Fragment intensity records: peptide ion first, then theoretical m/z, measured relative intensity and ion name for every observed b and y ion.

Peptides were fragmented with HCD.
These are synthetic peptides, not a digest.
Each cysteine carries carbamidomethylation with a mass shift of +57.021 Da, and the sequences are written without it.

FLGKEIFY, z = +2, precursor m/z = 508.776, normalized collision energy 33
182.081   100.0 (y1), 756.393   88.0 (y6), 575.319   72.0 (b5), 688.403   54.0 (b6), 261.160   42.0 (b2), 329.150   42.0 (y2),
869.477   25.0 (y7), 835.471   21.0 (b7), 446.276   12.0 (b4), 571.276   3.0 (y4), 699.371   3.0 (y5)

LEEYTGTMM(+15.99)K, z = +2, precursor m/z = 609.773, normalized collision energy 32
243.134   100.0 (b2), 684.305   43.0 (y6), 976.411   41.0 (y8), 583.258   36.0 (y5), 847.369   29.0 (y7), 372.177   25.0 (b3),
294.148   22.0 (y2), 425.189   17.0 (y3), 1105.454   12.0 (y9), 526.236   9.0 (y4), 147.113   7.0 (y1), 342.656   2.0 (y6^2),
424.188   2.0 (y7^2)

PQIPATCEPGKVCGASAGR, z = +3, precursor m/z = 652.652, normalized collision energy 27
809.377   100.0 (y16^2), 226.119   43.0 (b2), 339.203   24.0 (b3), 865.919   23.0 (y17^2), 1059.536   7.0 (y11), 530.272   6.0 (y11^2),
678.299   5.0 (y7), 725.332   5.0 (y14^2), 777.367   4.0 (y8), 760.851   3.0 (y15^2), 518.268   2.0 (y6), 674.808   2.0 (y13^2),
897.413   2.0 (b8), 929.949   2.0 (y18^2)

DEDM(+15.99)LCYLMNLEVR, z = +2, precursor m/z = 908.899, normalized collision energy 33
1197.575   100.0 (y9), 1037.545   69.0 (y8), 761.397   56.0 (y6), 874.482   49.0 (y7), 360.104   42.0 (b3), 630.357   34.0 (y5),
1310.660   34.0 (y10), 507.139   33.0 (b4), 175.119   27.0 (y1), 274.187   26.0 (y2), 403.230   19.0 (y3), 516.314   12.0 (y4),
245.077   10.0 (b2), 620.223   10.0 (b5), 780.254   5.0 (b6), 943.317   4.0 (b7), 1056.401   2.0 (b8)

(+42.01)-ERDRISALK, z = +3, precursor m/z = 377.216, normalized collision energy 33
400.206   100.0 (b6^2), 435.725   98.0 (b7^2), 147.113   47.0 (y1), 300.148   36.0 (b4^2), 492.267   23.0 (b8^2), 443.188   17.0 (b3),
870.443   11.0 (b7), 260.197   9.0 (y2), 328.162   8.0 (b2), 356.690   8.0 (b5^2), 799.406   7.0 (b6), 418.266   6.0 (y4)

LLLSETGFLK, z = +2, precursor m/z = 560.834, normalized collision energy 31
894.493   100.0 (y8), 781.409   56.0 (y7), 227.175   48.0 (b2), 1007.577   12.0 (y9), 565.334   11.0 (y5), 694.377   10.0 (y6),
464.287   5.0 (y4), 260.197   3.0 (y2), 447.750   3.0 (y8^2), 147.113   2.0 (y1), 340.259   2.0 (b3), 407.265   2.0 (y3)

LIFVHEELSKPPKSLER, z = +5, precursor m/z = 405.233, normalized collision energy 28
517.283   100.0 (y13^3), 413.743   95.0 (y7^2), 599.328   57.0 (y15^3), 550.305   37.0 (y14^3), 504.278   32.0 (y4), 729.425   27.0 (y6),
826.478   27.0 (y7), 706.891   26.0 (y12^2), 365.216   17.0 (y6^2), 304.162   13.0 (y2), 775.420   11.0 (y13^2), 175.119   10.0 (y1),
417.246   10.0 (y3), 521.306   9.0 (y9^2), 577.848   8.0 (y10^2), 632.373   8.0 (y5), 642.370   8.0 (y11^2), 227.175   7.0 (b2),
276.164   7.0 (y7^3), 477.790   5.0 (y8^2), 868.456   3.0 (b7), 252.642   2.0 (y4^2), 316.690   2.0 (y5^2), 534.790   2.0 (b9^2),
647.364   2.0 (b11^2), 385.568   1.0 (y10^3)